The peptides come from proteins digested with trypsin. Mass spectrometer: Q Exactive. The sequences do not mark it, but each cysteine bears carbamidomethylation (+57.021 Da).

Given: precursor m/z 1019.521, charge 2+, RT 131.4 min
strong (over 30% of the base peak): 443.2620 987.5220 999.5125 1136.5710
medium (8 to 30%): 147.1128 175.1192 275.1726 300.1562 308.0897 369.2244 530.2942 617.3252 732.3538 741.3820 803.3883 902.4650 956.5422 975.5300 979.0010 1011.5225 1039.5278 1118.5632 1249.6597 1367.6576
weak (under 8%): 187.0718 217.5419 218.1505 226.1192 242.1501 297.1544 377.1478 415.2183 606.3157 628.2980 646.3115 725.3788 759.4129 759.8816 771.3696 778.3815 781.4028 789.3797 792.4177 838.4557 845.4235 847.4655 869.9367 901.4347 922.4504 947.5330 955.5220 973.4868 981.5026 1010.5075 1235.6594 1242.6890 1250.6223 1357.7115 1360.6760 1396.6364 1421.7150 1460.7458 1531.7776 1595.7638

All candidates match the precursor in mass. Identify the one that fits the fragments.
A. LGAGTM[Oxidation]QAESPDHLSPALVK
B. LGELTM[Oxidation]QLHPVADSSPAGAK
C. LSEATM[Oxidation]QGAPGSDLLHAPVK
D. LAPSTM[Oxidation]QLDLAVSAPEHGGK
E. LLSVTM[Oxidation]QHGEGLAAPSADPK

B, i.e. LGELTM[Oxidation]QLHPVADSSPAGAK. In terms of matched b and y ions, the counts are 2 for A, 19 for B, 1 for C, 2 for D and 1 for E.

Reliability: 99%
Interpreted peaks: 147.1128 y_1 | 187.0718 int GE | 218.1505 y_2 | 226.1192 int PAG | 242.1501 int QL | 275.1726 y_3 | 297.1544 int PAGA | 300.1562 b_3 | 377.1478 int TM[Oxidation]Q | 443.2620 y_5 | 530.2942 y_6 | 617.3252 y_7 | 725.3788 b_7-CH4SO | 732.3538 y_8 | 771.3696 b_7-H2O | 789.3797 b_7 | 803.3883 y_9 | 869.9367 y_17(2+) | 902.4650 b_8 | 975.5300 b_9-CH4SO | 981.5026 y_11-H2O | 987.5220 precursor-CH4SO(2+) | 999.5125 y_11 | 1010.5075 precursor-H2O(2+) | 1039.5278 b_9 | 1118.5632 b_10-H2O | 1136.5710 b_10 | 1235.6594 b_11 | 1242.6890 b_12-CH4SO | 1249.6597 y_13 | 1357.7115 b_13-CH4SO | 1360.6760 y_14-NH3 | 1421.7150 b_13 | 1460.7458 y_15-CH4SO | 1531.7776 b_15-CH4SO | 1595.7638 b_15